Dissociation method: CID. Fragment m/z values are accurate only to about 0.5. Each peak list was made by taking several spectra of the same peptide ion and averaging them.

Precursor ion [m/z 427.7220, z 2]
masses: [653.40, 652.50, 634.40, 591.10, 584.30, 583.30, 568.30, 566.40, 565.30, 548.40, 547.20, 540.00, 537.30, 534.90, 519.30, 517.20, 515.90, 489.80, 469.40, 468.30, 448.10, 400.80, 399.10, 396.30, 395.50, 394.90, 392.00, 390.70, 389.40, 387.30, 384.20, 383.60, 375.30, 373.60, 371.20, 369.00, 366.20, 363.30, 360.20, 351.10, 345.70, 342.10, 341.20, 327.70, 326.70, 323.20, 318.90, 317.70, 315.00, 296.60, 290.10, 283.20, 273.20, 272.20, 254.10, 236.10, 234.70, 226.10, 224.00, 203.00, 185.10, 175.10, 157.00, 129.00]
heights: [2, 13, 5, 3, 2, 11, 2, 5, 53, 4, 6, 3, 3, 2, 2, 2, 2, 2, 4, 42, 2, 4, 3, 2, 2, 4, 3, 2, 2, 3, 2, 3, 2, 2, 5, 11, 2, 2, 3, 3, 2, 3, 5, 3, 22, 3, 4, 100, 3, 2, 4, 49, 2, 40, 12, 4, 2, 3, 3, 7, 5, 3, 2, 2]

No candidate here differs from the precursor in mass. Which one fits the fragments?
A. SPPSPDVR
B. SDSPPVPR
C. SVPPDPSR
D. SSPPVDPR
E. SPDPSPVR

Answer: B, SDSPPVPR.

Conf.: 99%
Ion assignments:
| m/z | ion |
|---|---|
| 185.10 | b2-H2O |
| 203.00 | b2 |
| 254.10 | y2-H2O |
| 272.20 | y2 |
| 283.20 | y5(2+) |
| 290.10 | b3 |
| 317.70 | y6-H2O(2+) |
| 326.70 | y6(2+) |
| 369.00 | b4-H2O |
| 371.20 | y3 |
| 468.30 | y4 |
| 469.40 | y4 M+1 |
| 565.30 | y5 |
| 566.40 | y5 M+1 |
| 583.30 | b6 |
| 584.30 | b6 M+1 |
| 634.40 | y6-H2O |
| 652.50 | y6 |
| 653.40 | y6 M+1 |